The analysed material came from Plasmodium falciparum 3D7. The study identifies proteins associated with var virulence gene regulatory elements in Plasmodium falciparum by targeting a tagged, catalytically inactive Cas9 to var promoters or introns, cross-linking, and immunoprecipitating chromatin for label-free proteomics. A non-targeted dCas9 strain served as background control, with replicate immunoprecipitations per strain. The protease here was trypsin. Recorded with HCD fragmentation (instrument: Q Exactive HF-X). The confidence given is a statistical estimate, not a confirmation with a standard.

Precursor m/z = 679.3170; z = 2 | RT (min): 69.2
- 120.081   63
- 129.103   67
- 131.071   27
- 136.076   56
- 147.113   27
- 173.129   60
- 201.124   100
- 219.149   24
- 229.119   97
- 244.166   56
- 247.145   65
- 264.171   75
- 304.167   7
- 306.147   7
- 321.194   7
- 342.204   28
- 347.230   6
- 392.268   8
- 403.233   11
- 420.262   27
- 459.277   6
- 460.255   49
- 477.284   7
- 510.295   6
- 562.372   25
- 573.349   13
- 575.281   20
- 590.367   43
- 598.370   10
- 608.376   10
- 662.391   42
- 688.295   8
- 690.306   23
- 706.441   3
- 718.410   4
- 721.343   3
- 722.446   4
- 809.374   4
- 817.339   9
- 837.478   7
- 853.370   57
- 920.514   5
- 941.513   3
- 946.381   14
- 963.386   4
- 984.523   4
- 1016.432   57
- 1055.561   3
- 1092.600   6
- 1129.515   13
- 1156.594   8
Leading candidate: DLLYYDDGIDR
Probability correct: 99%
Elemental formula: C60H88N14O22
Calculated mass: 1356.6198 Da
Mass error: -0.2 ppm
Intensity explained: 40%
Cleavages seen: 7 of 10
Source protein: Cytoadherence linked asexual protein 9 (PF3D7_0935800, Q8I2G2)
Position in protein: 1313-1323
Taxon: Plasmodium falciparum
Precursor neutral mass: 1356.619 Da
Stretches of unproven order: D1-L2, I9-R11
Peak identities: 136.076 (Y immonium), 201.124 (a2), 229.119 (b2), 342.204 (b3), 403.233 (y3), 460.255 (y4), 575.281 (y5), 690.306 (y6), 853.370 (y7), 1016.432 (y8), 1129.515 (y9)